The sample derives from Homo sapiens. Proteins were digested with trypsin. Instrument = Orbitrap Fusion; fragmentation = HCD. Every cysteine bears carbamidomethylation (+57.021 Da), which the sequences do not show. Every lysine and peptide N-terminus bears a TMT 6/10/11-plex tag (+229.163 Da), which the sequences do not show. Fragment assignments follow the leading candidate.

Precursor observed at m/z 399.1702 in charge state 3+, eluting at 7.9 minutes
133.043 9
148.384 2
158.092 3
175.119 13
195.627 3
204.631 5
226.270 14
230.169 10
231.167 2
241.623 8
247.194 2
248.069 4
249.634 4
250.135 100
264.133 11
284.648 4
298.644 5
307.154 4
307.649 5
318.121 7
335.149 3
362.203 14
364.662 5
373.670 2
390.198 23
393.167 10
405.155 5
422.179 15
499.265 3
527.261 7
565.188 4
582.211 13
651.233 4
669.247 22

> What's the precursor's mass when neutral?
1194.489 Da; that is (m/z − 1.00728) times 3.

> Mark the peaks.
[(390.20, "b1"), (669.25, "y5"), (422.18, "y3"), (362.20, "a1"), (175.12, "y1"), (582.21, "y4"), (264.13, "b2^2"), (230.17, "whole tag"), (393.17, "parent-18^3"), (133.04, "immonium C(cam)"), (527.26, "b2"), (318.12, "y2-17"), (307.65, "b3^2"), (298.64, "b3-18^2"), (405.16, "y3-17"), (651.23, "y5-18"), (248.07, "internal SC"), (565.19, "y4-17"), (335.15, "y2"), (499.27, "a2"), (158.09, "y1-17")]

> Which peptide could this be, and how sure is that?
CHSCSCR, very strong

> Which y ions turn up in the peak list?
y1, y2, y3, y4 and y5.

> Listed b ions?
b1, b2 and b3.